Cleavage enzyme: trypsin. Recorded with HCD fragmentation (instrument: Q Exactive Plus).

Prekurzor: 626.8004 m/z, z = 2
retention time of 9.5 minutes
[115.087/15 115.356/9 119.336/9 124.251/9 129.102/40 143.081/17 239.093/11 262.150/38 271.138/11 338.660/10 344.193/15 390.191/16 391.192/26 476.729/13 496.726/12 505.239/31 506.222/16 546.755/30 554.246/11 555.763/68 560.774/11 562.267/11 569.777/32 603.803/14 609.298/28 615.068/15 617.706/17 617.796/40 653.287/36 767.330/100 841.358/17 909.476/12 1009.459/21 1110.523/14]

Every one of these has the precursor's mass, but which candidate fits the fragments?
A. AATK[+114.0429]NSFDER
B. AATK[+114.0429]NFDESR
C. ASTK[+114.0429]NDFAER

Option B, AATK[+114.0429]NFDESR. Tally of matched b and y ions: 7 for A, 10 for B and 0 for C.

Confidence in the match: confident
Fragment ions: 115.087 a2+, 143.081 b2+, 262.150 y2+, 344.193 TK[+114.0429] internal, 391.192 y3+, 496.726 y7-NH3++, 505.239 y7++, 506.222 y4+, 546.755 y8-H2O++, 555.763 y8++, 617.796 prec-H2O++, 653.287 y5+, 767.330 y6+, 1009.459 y7+, 1110.523 y8+